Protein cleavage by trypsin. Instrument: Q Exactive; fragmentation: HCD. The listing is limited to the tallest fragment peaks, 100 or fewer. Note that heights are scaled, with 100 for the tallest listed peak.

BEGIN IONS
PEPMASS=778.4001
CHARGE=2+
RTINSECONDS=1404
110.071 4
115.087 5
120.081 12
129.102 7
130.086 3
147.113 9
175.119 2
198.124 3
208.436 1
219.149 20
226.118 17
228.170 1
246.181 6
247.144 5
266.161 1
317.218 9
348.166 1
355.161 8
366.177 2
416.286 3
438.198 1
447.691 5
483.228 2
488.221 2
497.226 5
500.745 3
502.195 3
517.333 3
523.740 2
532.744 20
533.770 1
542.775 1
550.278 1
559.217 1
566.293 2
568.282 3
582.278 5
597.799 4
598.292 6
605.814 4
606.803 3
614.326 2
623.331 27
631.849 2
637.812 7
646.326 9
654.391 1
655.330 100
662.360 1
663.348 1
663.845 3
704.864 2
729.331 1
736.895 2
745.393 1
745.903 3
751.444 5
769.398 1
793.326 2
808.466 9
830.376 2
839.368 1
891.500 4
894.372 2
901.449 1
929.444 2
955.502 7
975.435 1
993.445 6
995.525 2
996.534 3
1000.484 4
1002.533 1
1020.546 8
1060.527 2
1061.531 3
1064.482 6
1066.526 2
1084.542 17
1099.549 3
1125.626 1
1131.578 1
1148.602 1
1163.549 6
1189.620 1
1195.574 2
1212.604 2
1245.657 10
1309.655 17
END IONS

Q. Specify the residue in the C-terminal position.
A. Lysine [K].

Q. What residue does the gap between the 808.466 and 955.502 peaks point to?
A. The gap amounts to 147.036; the matching residue is methionine (M) with oxidation at residue mass 147.035.

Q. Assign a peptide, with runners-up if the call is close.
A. FVPQEM[Oxidation]GPHTVAVK (0.99)

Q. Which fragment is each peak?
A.
- imm H, 110.071
- imm F, 120.081
- y1-H2O, 129.102
- y1-NH3, 130.086
- y1, 147.113
- internal PQ-CO, 198.124
- a2, 219.149
- internal PQ, 226.118
- y2-H2O, 228.170
- y2, 246.181
- b2, 247.144
- y3, 317.218
- internal PQE, 355.161
- y4, 416.286
- internal PQEM[Oxidation], 502.195
- y5, 517.333
- y10-H2O^2+, 533.770
- y10^2+, 542.775
- internal PQEM[Oxidation]G, 559.217
- y11-H2O^2+, 597.799
- y11-NH3^2+, 598.292
- y11^2+, 606.803
- y12-CH4SO^2+, 623.331
- y12-H2O^2+, 646.326
- y6, 654.391
- y12^2+, 655.330
- y13^2+, 704.864
- y7, 751.444
- p-H2O^2+, 769.398
- y8, 808.466
- y9-CH4SO, 891.500
- y9, 955.502
- y10-CH4SO, 1020.546
- y10-H2O, 1066.526
- y10, 1084.542
- y11-CH4SO, 1148.602
- y11-NH3, 1195.574
- y11, 1212.604
- y12-CH4SO, 1245.657
- y12, 1309.655

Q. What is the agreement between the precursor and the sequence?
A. The deviation from the calculated m/z of 778.4005 is -0.5 ppm.

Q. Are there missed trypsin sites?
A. Count: 0.